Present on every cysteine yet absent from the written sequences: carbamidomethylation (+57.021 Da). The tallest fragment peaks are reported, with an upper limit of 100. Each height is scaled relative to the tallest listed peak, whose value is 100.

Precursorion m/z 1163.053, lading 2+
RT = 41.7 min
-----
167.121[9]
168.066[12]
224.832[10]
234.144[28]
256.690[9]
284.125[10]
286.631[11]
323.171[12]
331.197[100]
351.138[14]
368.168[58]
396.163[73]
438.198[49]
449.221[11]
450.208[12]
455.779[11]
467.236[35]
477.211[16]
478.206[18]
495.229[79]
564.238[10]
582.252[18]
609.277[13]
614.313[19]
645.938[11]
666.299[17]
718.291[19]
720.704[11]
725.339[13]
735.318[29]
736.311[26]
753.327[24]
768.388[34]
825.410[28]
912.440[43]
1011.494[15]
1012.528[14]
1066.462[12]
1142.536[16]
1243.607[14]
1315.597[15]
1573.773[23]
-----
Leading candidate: SGNHVNGSPFSVMVSGPGPADPSK
Estimated probability: 99%
Formula: C99H153N29O34S
Matched intensity: 70%
Bond coverage: 12 of 23
Neutral mass: 2324.091 Da
Residues the ladder does not order: S1-H4, P9-V12, M13-V14, P17-G18, P19-D21, S23-K24
Peak identities: 331.197 = y3, 495.229 = b5, 396.163 = b4, 368.168 = a4, 438.198 = int(PGPAD), 912.440 = y10, 467.236 = a5, 768.388 = y8, 735.318 = b8-H2O, 825.410 = y9, 234.144 = y2, 753.327 = b8, 614.313 = y6, 478.206 = b5-NH3, 666.299 = b7, 1142.536 = y12, 609.277 = b6, 1066.462 = b11-H2O, 323.171 = int(PGPA), 284.125 = int(PAD)

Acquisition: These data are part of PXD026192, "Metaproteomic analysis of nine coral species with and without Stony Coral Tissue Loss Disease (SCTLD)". Peptides were produced with trypsin as the protease. These spectra were measured on Orbitrap Fusion Lumos.